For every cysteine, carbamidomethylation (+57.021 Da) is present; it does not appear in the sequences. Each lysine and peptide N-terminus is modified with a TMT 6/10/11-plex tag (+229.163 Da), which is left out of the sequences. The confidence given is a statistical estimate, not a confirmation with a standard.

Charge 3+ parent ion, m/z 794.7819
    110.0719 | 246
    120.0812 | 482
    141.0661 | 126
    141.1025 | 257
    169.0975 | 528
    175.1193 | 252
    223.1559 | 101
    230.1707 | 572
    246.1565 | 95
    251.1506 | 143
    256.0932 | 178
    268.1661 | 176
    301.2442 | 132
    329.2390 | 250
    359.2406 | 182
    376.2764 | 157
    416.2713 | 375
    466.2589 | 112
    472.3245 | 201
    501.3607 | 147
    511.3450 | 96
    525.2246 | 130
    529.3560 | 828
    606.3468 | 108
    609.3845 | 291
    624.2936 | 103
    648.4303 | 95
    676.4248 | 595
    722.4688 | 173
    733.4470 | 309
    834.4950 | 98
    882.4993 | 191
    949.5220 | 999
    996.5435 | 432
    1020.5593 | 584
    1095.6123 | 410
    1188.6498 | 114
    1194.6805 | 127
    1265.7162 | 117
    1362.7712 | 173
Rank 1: VSLFGTDAPAVVNCLHILAR
Estimated confidence: 0.99
Alternative assignments: none in contention
Modified residues: only the fixed ones | Molecular formula: C104[13C]4H177N28[15N]O29S | Precursor mass error: +6.1 ppm | Intensity explained: 93% | Protein's organism: Mus musculus | Neutral mass: 2381.324 Da | Order taken from the database: none
Fragment annotation:
110.0719: imm H
120.0812: imm F
141.1025: int AP-CO
169.0975: int AP
175.1193: y1
223.1559: int LH-CO
230.1707: cleaved tag
246.1565: y2
251.1506: int LH
268.1661: int PAV
301.2442: a1
329.2390: b1
359.2406: y3
416.2713: b2
472.3245: y4
501.3607: a3
511.3450: b3-H2O
525.2246: int NCLH
529.3560: b3
609.3845: y5
648.4303: a4
676.4248: b4
722.4688: y6
733.4470: b5
834.4950: b6
882.4993: y7
949.5220: b7
996.5435: y8
1020.5593: b8
1095.6123: y9
1188.6498: b10
1194.6805: y10
1265.7162: y11
1362.7712: y12

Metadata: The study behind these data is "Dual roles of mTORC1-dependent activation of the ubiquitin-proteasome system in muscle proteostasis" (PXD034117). The sample was sourced from Mus musculus. Sample details: material: skeletal muscle. The enzyme used for digestion was trypsin. Measurements were performed with Q Exactive HF as the instrument.